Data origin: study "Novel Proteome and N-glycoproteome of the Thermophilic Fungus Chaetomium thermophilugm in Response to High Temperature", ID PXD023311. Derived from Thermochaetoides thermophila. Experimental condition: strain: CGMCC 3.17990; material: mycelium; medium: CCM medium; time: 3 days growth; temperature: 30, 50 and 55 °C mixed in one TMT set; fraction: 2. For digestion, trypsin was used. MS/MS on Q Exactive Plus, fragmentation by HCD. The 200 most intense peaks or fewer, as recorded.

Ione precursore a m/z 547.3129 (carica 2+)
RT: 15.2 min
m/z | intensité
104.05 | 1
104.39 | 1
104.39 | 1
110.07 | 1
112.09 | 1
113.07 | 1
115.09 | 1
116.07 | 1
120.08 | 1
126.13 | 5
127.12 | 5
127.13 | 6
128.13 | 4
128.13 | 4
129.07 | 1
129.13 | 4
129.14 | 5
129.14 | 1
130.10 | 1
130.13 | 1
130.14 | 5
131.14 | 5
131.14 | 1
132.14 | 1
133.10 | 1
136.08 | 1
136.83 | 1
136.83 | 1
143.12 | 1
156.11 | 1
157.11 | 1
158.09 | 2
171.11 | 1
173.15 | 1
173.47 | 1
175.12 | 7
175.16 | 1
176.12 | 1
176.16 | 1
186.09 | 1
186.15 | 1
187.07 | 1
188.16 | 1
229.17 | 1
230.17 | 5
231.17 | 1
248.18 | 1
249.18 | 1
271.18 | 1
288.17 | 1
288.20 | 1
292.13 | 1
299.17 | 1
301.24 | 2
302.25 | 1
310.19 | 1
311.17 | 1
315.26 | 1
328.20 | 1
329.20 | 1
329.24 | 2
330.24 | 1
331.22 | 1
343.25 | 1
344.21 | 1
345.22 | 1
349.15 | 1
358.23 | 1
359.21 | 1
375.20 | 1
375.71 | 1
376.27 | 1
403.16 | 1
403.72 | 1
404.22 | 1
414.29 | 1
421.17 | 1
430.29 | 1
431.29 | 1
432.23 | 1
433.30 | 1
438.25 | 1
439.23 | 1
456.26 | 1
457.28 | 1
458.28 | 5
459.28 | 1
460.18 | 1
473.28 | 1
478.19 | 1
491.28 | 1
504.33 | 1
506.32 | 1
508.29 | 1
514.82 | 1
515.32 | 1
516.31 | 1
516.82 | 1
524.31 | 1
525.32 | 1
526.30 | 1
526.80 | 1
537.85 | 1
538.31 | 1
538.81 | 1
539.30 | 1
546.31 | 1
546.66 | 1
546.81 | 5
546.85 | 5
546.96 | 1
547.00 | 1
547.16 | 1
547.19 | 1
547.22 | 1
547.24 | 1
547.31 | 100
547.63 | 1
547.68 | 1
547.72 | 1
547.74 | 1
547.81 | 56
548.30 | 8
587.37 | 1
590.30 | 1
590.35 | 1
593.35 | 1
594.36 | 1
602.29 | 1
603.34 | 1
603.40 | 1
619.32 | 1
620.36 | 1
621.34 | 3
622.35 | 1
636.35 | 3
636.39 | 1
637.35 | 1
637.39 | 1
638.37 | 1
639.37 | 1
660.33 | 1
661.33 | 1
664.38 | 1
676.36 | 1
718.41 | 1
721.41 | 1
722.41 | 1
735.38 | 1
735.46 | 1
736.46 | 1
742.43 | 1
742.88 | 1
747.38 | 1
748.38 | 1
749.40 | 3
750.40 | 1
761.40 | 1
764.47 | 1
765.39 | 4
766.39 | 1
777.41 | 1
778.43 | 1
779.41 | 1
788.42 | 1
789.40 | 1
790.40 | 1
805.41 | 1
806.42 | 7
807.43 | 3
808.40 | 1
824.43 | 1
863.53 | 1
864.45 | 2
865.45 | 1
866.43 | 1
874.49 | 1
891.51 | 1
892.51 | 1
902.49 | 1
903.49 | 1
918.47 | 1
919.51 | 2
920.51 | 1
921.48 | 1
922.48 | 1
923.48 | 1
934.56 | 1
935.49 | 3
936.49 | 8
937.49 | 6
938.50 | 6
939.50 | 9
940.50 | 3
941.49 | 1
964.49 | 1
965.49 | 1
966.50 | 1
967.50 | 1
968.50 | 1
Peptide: (tmt)-VEYQGLR
Probability: 99%
Molecular formula: C46[13C]4H81N12[15N]O14
Intensity explained: 60%
From protein: Thioredoxin domain-containing protein (CTHT_0038460, G0S8L0)
Protein positions: 375-381
Species: Chaetomium thermophilum
Measured neutral mass: 1092.611 Da
Stretches of unproven order: none
Assignments: R-NH3 immonium = 112.09, tag reporter = 126.13, tag reporter = 127.12, tag reporter = 127.13, tag reporter = 128.13, tag reporter = 128.13, tag reporter = 129.13, tag reporter = 129.14, tag reporter = 129.14, tag reporter = 130.13, tag reporter = 130.14, tag reporter = 131.14, tag reporter = 131.14, tag reporter+i = 132.14, Y immonium = 136.08, int GL-CO = 143.12, y1-H2O = 157.11, y1-NH3 = 158.09, int GL = 171.11, y1 = 175.12, y1+i = 176.12, int QG = 186.09, whole tag = 230.17, whole tag+i = 231.17, y2-NH3 = 271.18, y2 = 288.20, int YQ = 292.13, int QGL = 299.17, a1 = 301.24, a1+i = 302.25, y3-NH3 = 328.20, b1 = 329.24, b1+i = 330.24, y3 = 345.22, int YQG = 349.15, int EYQ-H2O = 403.16, int EYQ = 421.17, a2 = 430.29, a2+i = 431.29, y4-NH3 = 456.26, b2 = 458.28, b2+i = 459.28, y4 = 473.28, int EYQG = 478.19, p-H2O^2 = 538.31, p-NH3^2 = 538.81, p^2 = 547.31, a3 = 593.35, a3+i = 594.36, b3-H2O = 603.34, y5-NH3 = 619.32, b3 = 621.34, b3+i = 622.35, y5 = 636.35, y5+i = 637.35, a4 = 721.41, a4+i = 722.41, y6-H2O = 747.38, y6-H2O+i = 748.38, b4 = 749.40, b4+i = 750.40, y6 = 765.39, y6+i = 766.39, a5 = 778.43, b5-H2O = 788.42, b5-NH3 = 789.40, b5-NH3+i = 790.40, b5 = 806.42, b5+i = 807.43, a6 = 891.51, a6+i = 892.51, b6-NH3 = 902.49, b6-NH3+i = 903.49, b6 = 919.51, b6+i = 920.51
Probably mixed in: (tmt)-SDSAAFIR (2+), giving b2 = 432.23, b4 = 590.30, b5 = 661.33, y6 = 664.38, b6 = 808.40